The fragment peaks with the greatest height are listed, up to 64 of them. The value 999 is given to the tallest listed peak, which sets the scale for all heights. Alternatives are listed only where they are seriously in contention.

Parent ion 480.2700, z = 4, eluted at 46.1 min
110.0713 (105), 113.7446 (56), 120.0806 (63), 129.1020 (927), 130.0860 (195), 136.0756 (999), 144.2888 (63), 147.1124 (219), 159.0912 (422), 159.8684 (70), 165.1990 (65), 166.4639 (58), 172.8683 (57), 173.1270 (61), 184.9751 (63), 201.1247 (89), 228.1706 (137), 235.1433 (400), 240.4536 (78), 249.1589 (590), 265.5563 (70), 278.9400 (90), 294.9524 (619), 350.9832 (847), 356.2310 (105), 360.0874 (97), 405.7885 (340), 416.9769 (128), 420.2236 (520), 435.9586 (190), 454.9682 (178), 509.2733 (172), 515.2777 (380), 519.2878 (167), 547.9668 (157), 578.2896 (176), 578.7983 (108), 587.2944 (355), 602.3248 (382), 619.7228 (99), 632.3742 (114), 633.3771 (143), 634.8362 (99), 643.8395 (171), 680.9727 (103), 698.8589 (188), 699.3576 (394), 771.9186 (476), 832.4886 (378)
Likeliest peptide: IYVKQTESHSILVSWK (confidence 90%)
Molecular formula: C89H140N22O25 | Backbone bonds with an ion: 10 of 15 | Source protein: Leucine-rich repeat neuronal protein 1 (LRRN1, Q6UXK5)
Peak assignments: Imm-H (110.0713), y1-H2O (129.1020), y1-NH3 (130.0860), Imm-Y (136.0756), y1 (147.1124), Imm-W (159.0912), internal SI-CO (173.1270), internal SI (201.1247), internal VK (228.1706), a2 (249.1589), internal VKQ (356.2310), y3 (420.2236), y4 (519.2878), y14+++ (547.9668), b10-H2O++ (578.2896), b10++ (587.2944), y15+++ (602.3248), b5 (632.3742), b11-H2O++ (634.8362), b11++ (643.8395), y12-H2O++ (698.8589), y12-NH3++ (699.3576), y13++ (771.9186), y7 (832.4886)

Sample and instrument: Sample: Homo sapiens. The enzyme used for digestion was trypsin. Precursor fragmentation: HCD.